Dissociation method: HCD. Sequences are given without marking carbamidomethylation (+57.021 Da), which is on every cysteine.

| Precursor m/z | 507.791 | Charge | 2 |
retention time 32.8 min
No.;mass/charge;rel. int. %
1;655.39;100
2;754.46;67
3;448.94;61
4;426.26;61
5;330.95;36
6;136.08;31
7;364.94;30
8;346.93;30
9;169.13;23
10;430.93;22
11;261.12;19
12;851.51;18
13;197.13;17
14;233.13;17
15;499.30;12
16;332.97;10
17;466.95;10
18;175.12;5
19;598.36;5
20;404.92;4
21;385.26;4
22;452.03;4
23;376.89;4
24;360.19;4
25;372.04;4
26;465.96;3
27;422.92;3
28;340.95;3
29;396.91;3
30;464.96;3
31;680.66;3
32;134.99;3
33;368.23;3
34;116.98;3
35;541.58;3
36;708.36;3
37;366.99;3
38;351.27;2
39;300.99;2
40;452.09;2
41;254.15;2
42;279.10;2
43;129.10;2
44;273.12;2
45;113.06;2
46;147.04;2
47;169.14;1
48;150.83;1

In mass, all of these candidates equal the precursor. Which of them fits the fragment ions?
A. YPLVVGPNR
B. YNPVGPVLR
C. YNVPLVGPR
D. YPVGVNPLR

Answer: D
Series b and y, matched ions: 5 for A, 3 for B, 3 for C and 10 for D.

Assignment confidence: 0.99
Peak labels: 175.12: y1 | 385.26: y3 | 499.30: y4 | 598.36: y5 | 655.39: y6 | 754.46: y7 | 851.51: y8 | 426.26: y8++ | 261.12: b2 | 360.19: b3 | 368.23: y3-NH3 | 233.13: a2 | 169.13: internal PV-CO | 197.13: internal PV | 254.15: internal PVG | 136.08: immonium Y